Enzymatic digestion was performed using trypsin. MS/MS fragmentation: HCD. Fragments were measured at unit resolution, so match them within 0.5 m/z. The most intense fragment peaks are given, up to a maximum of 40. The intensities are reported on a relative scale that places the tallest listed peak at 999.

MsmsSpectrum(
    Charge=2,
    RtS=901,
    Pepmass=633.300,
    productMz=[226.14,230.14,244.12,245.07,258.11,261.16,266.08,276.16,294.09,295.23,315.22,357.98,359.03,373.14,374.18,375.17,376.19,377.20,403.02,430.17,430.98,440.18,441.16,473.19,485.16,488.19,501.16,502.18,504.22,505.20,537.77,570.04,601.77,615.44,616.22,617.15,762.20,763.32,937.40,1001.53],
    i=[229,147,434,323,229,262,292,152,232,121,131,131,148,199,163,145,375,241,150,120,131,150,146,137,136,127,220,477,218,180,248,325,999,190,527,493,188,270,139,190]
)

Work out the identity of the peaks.
294.09: y(2) +M[Oxidation]K; 504.22: y(4) +PL; 266.08: b(3) +AGH; 403.02: b(4) +H; 762.20: b(7) +C[Carbamidomethyl]AQ; 276.16: y(2)-18; 616.22: b(6)-18

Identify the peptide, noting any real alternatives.
AGHHC[Carbamidomethyl]AQPLM[Oxidation]K, very likely, 90%

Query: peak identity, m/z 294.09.
m/z 294.09, ion y(2), the last 2 residues (MK), charge 1+.

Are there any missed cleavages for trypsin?
Zero missed sites.

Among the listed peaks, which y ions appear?
y2 and y4.